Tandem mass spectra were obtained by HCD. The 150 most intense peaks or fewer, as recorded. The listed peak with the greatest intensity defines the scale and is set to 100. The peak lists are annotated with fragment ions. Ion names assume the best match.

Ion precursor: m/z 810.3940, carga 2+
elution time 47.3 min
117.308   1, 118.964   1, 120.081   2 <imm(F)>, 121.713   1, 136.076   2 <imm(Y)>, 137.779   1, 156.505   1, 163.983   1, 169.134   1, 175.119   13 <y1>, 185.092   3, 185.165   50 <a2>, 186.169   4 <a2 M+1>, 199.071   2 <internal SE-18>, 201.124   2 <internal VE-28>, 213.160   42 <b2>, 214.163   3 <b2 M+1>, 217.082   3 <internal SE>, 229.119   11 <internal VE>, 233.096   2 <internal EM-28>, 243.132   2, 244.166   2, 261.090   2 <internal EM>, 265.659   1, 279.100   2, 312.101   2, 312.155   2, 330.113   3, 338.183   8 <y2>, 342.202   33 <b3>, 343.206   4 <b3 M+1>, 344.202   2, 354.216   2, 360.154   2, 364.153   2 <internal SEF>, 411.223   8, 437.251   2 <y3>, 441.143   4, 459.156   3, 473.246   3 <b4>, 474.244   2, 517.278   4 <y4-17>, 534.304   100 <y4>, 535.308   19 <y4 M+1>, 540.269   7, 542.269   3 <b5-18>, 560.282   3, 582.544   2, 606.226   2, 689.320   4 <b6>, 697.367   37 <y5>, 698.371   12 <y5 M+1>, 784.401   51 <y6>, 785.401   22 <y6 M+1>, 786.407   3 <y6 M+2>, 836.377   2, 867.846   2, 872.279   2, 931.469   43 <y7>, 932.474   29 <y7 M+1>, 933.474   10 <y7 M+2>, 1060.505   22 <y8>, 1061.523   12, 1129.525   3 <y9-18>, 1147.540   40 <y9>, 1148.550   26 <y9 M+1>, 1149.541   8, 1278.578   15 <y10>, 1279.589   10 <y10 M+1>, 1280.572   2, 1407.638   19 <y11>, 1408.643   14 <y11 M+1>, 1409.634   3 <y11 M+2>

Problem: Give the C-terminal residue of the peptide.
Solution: Arginine, written R.

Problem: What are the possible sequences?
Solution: IVEMSEFSYPVYR
Chance of being right: 99%

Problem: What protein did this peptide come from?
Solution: RCC1 and BTB domain-containing protein 2 (RCBTB2, O95199), residues 430 to 442.

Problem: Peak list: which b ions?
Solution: b2, b3, b4 and b6.